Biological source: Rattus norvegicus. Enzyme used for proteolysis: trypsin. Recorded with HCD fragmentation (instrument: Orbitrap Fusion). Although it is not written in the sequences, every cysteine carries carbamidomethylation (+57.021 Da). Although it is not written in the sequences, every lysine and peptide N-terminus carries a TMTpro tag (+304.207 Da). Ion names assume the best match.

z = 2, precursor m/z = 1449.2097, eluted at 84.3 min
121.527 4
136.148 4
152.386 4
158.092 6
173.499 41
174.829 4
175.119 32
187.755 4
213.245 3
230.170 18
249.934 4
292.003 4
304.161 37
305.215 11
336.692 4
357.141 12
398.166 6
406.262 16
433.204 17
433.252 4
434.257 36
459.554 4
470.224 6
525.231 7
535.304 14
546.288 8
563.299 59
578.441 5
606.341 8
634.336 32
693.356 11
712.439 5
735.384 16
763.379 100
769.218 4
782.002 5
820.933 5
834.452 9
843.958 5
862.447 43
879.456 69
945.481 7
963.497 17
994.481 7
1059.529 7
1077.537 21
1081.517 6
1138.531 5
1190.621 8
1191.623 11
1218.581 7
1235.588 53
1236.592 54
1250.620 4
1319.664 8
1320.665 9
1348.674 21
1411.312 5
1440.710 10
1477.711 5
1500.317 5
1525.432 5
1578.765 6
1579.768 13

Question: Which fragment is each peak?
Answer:
mz,ion
175.119,y1 +R
304.161,y2 +E
433.204,y3 +E
546.288,y4 +I
693.356,y5 +F
879.456,y7 +SV
994.481,y8 +D
1081.517,y9 +S
1138.531,y10 +G
1235.588,y11 +P
1348.674,y12 +L
1477.711,y13 +E
1578.765,y14 +T
434.257,b1 +E
563.299,b2 +E
634.336,b3 +A
763.379,b4 +E
862.447,b5 +V
963.497,b6 +T
1077.537,b7 +N
1190.621,b8 +L
1319.664,b9 +E
158.092,y1-NH3
945.481,b6-H2O
1059.529,b7-H2O
406.262,a1
535.304,a2
606.341,a3
735.384,a4
834.452,a5
1440.710,precursor-NH3 2+
357.141,int(PGSD)
305.215,intact tag
1191.623,b8 isotope
1236.592,y11 isotope
1320.665,b9 isotope

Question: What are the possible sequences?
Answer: {"EEAEVTNLETELPGSDSVFIEER": "99%"}